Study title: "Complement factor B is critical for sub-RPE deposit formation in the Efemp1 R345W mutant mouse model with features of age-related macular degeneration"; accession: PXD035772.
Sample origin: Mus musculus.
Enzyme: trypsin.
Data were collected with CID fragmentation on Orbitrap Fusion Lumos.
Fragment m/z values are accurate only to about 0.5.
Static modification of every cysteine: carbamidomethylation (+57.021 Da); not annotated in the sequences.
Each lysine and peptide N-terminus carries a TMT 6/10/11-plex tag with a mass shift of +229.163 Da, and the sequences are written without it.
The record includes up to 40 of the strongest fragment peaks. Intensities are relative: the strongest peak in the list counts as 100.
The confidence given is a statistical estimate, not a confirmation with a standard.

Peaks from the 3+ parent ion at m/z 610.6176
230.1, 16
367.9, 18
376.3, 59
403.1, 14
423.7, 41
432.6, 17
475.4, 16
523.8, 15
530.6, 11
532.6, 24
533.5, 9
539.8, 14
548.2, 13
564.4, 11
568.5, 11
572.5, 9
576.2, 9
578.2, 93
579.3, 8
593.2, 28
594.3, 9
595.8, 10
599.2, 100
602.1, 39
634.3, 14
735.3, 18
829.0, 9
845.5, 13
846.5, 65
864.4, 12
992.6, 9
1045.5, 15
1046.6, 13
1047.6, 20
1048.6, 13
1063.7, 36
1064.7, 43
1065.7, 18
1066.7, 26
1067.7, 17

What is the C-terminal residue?
It is arginine (R).

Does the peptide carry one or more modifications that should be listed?
The answer is no.

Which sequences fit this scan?
SYNTGSQQTCANNR (confidence 0.99)

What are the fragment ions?
599.2 is b9(2+), 735.3 is y6, 432.6 is y7(2+), 475.4 is b7-H2O(2+), 539.8 is y9(2+), 634.3 is y5, 403.1 is y3, 548.2 is b8(2+), 568.5 is y10(2+)

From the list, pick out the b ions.
b8 and b9.